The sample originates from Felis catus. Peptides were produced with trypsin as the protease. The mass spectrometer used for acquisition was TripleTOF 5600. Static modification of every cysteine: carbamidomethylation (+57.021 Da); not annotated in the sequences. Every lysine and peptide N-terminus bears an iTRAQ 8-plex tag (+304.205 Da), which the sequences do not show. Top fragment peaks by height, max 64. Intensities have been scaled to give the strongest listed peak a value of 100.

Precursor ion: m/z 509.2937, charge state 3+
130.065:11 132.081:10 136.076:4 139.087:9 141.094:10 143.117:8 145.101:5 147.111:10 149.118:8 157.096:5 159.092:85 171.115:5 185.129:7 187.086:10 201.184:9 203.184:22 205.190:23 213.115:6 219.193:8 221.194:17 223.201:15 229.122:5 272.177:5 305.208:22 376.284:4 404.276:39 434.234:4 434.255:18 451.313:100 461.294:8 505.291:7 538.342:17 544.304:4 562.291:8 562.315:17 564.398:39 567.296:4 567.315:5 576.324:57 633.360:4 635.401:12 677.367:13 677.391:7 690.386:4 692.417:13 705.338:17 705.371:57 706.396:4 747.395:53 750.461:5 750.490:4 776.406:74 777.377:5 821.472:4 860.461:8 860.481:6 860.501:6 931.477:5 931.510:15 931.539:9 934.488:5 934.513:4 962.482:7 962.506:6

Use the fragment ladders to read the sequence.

Precursor m/z = 509.2937, charge = 3+, neutral mass = 1524.859 Da.

y ions, from the C-terminus, starting at water plus a proton (19.018):
y1 451.313: +432.295 = K(+304.21)
y2 564.398: +113.085 = L/I
y3 750.490: +186.092 = W
Step from the final y ion to the whole peptide (MH+): 775.38 = a gap that this step does not resolve

Reading the b ions from the N-terminus, with a proton (1.007) as the start:
b1 404.276: +403.269 = V with the terminal +304.21
b2 461.294: +57.018 = G
b3 576.324: +115.030 = D
b4 705.371: +129.047 = E
b5 776.406: +71.035 = A
b6 962.482: +186.076 = W
End of the b ladder to MH+ - H2O: 545.37 = possibly K(+304.21) + L/I

Peptide match VGDEAWIK; calc. mass 1524.876 Da. These steps cannot tell L from I.

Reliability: firm, 99%
Fragment matches: 451.313 y1 +K; 564.398 y2 +I; 750.490 y3 +W; 404.276 b1 +V; 461.294 b2 +G; 576.324 b3 +D; 705.371 b4 +E; 776.406 b5 +A; 962.482 b6 +W; 376.284 a1; 934.488 a6; 159.092 W immonium; 305.208 cleaved tag